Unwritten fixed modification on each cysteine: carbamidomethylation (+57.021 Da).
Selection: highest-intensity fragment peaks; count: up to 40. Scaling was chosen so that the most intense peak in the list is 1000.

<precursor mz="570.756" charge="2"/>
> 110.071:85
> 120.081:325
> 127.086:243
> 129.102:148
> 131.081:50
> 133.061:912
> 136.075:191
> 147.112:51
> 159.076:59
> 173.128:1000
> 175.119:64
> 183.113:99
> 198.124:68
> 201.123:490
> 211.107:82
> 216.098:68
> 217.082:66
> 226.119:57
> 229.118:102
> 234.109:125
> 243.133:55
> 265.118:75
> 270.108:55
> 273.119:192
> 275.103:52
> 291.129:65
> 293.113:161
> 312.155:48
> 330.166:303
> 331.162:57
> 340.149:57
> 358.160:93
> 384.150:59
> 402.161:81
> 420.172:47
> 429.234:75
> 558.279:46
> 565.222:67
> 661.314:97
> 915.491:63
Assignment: SIEVEYEGTN
Confidence: confident
Chemical formula: C48H73N11O21 | Monoisotopic mass: 1139.4982 Da | Share of listed intensity explained: 77% | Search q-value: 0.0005 | Neutral mass: 1139.497 Da | Termini: one end was not made by the enzyme
Fragment annotation:
ion	m/z
y1+ +N	133.061
y2+ +T	234.109
y3+ +G	291.129
y4+ +E	420.172
b2+ +SI	201.123
b3+ +E	330.166
b4+ +V	429.234
b5+ +E	558.279
y2-H2O+	216.098
y2-NH3+	217.082
y3-H2O+	273.119
y4-H2O+	402.161
y5-H2O+	565.222
b2-H2O+	183.113
b3-H2O+	312.155
a2+	173.128
GT-CO internal	131.081
GT internal	159.076
EV-H2O internal	211.107
EV internal	229.118
IE internal	243.133
EY-CO internal	265.118
EY-H2O internal	275.103
EY internal	293.113
EVE-H2O internal	340.149
EVE internal	358.160
Imm-Y	136.075

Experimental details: Experimental condition: organism: Brassica napus; material: rapeseed protein isolate; extract: alkaline extraction, acid precipitation, soluble at pH 7.2, ultrafiltration 3 kDa. Enzyme: trypsin. The spectra come from Orbitrap Exploris 480, and fragmentation was by HCD.